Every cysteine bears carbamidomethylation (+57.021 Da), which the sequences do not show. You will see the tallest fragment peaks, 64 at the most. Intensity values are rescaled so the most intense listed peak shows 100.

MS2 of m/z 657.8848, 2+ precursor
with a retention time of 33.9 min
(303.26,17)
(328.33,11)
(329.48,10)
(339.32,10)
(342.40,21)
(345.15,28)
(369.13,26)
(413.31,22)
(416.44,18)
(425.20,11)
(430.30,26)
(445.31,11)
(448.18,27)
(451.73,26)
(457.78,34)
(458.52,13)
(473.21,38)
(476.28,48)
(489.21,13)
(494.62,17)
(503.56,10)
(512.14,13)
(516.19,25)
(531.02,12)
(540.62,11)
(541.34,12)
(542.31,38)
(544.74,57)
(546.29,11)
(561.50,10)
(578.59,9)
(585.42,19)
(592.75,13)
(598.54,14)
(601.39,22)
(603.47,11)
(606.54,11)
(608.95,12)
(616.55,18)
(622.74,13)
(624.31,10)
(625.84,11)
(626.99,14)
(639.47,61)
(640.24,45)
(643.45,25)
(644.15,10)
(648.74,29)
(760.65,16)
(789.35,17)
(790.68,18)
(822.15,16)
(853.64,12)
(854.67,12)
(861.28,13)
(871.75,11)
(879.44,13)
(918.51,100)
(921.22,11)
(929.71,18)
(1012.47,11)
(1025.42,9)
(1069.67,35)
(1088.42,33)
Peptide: LLGLGAM(ox)AVGLGAR
Confidence: confident, 99%
Mods: oxidation on M7
Elemental formula: C57H103N17O16S
Calculated mass: 1313.7489 Da
Precursor error: +4.6 ppm
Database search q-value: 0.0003
Measured neutral mass: 1313.755 Da
Matched peaks: y3 = 303.26; y4 = 416.44; y5 = 473.21; y7 = 643.45; y10 = 918.51; y12 = 1088.42; y12++ = 544.74; b11 = 1012.47; b12 = 1069.67

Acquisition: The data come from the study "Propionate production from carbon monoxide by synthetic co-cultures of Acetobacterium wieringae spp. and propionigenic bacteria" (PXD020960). Species in the dataset: Acetobacterium wieringae and Anaerotignum neopropionicum DSM 3847. Recorded for this sample: strain: Acetobacterium wieringae strain JM + Anaerotignum neopropionicum DSM 3847; material: cell pellet; treatment: carbon monoxide with 20 mM acetate; medium: basal medium with 1 mM formate, 0.1 g/L yeast extract, 20 mM acetate, CO/N2/CO2 (50:30:20) headspace; time: day 4; extract: SDS lysate, in-gel trypsin digest; fraction: gel slice 1. The digest was prepared with trypsin. Mass spectrometer LTQ Orbitrap, fragmentation CID. Expect fragment mass errors of up to 0.5 m/z.